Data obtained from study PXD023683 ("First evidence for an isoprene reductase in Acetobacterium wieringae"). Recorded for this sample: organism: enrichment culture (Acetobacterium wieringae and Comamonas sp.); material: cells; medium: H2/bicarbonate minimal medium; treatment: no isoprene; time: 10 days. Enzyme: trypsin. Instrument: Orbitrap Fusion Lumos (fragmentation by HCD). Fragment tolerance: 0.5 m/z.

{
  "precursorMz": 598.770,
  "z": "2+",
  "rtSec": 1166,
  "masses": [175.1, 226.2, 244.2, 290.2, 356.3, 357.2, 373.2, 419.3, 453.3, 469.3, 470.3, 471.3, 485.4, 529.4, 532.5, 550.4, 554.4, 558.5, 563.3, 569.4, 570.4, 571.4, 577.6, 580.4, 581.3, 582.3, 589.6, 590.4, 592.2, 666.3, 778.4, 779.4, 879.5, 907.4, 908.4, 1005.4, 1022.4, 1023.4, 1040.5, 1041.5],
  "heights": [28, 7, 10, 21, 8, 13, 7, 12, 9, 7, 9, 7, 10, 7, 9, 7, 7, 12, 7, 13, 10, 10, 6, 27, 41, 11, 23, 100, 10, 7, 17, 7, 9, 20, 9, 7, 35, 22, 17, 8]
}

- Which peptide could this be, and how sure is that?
  - RGYSQGEEDR (confidence 99%)

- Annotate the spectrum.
  y1 (175.1); y2 (290.2); y3 (419.3); y9 (1040.5); b5 (592.2); b7 (778.4); b8 (907.4); b9 (1022.4); b9-NH3 (1005.4); a8 (879.5); b7 13C (779.4); b8 13C (908.4); y9 13C (1041.5)

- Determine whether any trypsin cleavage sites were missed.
  Missed cleavage count: 1; located after R1.

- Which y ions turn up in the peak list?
  y1, y2, y3 and y9.

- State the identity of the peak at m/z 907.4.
  The peak at m/z 907.4 is b8: the first 8 residues (RGYSQGEE), charge 1+.

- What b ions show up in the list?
  b5, b7, b8 and b9.